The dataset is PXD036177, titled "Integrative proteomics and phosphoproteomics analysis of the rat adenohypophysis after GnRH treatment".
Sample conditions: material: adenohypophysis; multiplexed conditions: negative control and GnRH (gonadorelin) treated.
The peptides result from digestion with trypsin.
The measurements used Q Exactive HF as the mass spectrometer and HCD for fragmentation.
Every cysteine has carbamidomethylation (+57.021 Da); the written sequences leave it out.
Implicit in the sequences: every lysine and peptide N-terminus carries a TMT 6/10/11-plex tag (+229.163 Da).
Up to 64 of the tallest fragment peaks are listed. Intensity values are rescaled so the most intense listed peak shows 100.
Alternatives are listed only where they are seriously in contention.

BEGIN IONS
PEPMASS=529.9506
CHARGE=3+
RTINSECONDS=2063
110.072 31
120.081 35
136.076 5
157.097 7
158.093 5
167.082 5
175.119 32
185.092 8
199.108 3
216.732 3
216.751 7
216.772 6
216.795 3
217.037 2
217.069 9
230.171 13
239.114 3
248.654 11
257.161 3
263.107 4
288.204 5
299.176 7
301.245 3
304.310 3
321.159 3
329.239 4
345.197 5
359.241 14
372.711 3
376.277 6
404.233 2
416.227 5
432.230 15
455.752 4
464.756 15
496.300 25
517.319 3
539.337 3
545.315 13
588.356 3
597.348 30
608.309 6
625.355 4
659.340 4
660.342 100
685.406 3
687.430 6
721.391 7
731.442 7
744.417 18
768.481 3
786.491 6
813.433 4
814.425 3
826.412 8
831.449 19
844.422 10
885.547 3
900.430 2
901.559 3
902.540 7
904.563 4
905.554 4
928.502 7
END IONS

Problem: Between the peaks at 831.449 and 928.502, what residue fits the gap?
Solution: The gap is 97.053, which matches proline (P), residue mass 97.053.

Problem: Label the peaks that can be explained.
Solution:
y1+ +R	175.119
y2+ +L	288.204
y3+ +A	359.241
y4+ +H	496.300
y4++	248.654
y5+ +T	597.348
y5++	299.176
y6+ +F	744.417
y6++	372.711
y7+ +S	831.449
y7++	416.227
y8+ +P	928.502
y8++	464.756
b1+ +D	345.197
b2+ +S	432.230
b3+ +L	545.315
b4+ +D	660.342
b6+ +PS	844.422
y1-NH3+	158.093
y7-H2O+	813.433
y7-NH3+	814.425
y8-H2O++	455.752
b6-H2O+	826.412
a2+	404.233
a3+	517.319
internal-PS-CO	157.097
internal-PS-H2O	167.082
internal-PS	185.092
internal-TH	239.114
immonium H	110.072
immonium F	120.081
whole tag	230.171

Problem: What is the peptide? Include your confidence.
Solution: DSLDPSFTHALR 99%

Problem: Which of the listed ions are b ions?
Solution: b1, b2, b3, b4 and b6.